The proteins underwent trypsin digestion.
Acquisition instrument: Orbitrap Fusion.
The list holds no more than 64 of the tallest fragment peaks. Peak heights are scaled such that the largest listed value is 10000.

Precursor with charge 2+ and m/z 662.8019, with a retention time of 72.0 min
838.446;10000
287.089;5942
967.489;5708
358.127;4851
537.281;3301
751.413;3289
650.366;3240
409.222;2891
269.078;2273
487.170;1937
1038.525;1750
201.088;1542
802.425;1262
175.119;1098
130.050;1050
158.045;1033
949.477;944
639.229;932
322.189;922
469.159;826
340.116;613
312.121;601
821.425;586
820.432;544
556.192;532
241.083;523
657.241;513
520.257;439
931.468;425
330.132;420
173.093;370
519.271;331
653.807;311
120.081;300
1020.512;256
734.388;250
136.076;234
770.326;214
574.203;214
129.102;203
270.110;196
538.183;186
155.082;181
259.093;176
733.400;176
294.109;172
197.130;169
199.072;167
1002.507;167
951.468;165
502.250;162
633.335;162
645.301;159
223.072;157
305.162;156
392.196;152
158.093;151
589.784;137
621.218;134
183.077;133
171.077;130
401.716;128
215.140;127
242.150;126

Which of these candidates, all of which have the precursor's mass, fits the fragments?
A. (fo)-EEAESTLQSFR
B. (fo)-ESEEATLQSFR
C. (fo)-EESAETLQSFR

Result: A, (fo)-EEAESTLQSFR.

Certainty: 0.90
Fragment assignments: 120.081 imm. F; 130.050 a1; 158.045 b1; 158.093 y1-NH3; 173.093 internal EA-CO; 175.119 y1; 183.077 internal EA-H2O; 197.130 internal TL-H2O; 201.088 internal EA; 215.140 internal TL; 242.150 internal LQ; 259.093 a2; 269.078 b2-H2O; 287.089 b2; 305.162 y2-NH3; 322.189 y2; 330.132 a3; 340.116 b3-H2O; 358.127 b3; 392.196 y3-NH3; 409.222 y3; 469.159 b4-H2O; 487.170 b4; 519.271 y4-H2O; 520.257 y4-NH3; 537.281 y4; 556.192 b5-H2O; 574.203 b5; 633.335 y5-NH3; 650.366 y5; 653.807 prec-H2O 2+; 657.241 b6-H2O; 733.400 y6-H2O; 734.388 y6-NH3; 751.413 y6; 770.326 b7-H2O; 820.432 y7-H2O; 821.425 y7-NH3; 838.446 y7; 949.477 y8-H2O; 967.489 y8; 1020.512 y9-H2O; 1038.525 y9